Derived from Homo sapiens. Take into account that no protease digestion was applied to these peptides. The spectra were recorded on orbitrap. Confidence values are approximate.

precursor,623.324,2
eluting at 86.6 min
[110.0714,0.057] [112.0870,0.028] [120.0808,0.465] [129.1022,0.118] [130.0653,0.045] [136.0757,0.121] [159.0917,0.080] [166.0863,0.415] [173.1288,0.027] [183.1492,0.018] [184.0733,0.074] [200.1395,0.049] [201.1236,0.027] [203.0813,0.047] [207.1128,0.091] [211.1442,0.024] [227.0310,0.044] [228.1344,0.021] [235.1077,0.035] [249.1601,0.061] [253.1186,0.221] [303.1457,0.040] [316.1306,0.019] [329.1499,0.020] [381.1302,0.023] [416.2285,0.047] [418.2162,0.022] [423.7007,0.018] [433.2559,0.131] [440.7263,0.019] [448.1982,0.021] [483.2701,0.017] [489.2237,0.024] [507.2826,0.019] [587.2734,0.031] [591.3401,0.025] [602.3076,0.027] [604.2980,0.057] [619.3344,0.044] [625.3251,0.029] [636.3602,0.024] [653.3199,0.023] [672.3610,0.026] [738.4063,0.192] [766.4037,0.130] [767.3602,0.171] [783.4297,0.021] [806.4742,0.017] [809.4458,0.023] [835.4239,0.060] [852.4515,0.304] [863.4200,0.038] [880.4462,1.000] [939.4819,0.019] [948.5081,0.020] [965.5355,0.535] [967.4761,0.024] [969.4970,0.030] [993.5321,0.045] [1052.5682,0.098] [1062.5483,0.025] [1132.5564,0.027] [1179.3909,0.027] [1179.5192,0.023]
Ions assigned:
166.0863 y1 +F
253.1186 y2 +S
969.4970 y7
1132.5564 y8 +Y
433.2559 b3 +IYR
619.3344 b4 +W
766.4037 b5 +F
880.4462 b6 +N
440.7263 b6²⁺
993.5321 b7 +I
235.1077 y2-H2O
416.2285 b3-NH3
602.3076 b4-NH3
863.4200 b6-NH3
1062.5483 b8-H2O
249.1601 a2
591.3401 a4
738.4063 a5
852.4515 a6
965.5355 a7
173.1288 IS-CO internal
200.1395 NI-CO internal
201.1236 IS internal
228.1344 NI internal
448.1982 WFN internal
604.2980 RWFN internal
653.3199 YRWF internal
112.0870 Imm-R-NH3
120.0808 Imm-F
136.0757 Imm-Y
159.0917 Imm-W
Possible peptides:
* IYRWFNISF, 99%
Modifications: none
Formula: C63H84N14O13
Monoisotopic mass: 1244.6342 Da
Intensity explained: 76%
Protein's organism: Homo sapiens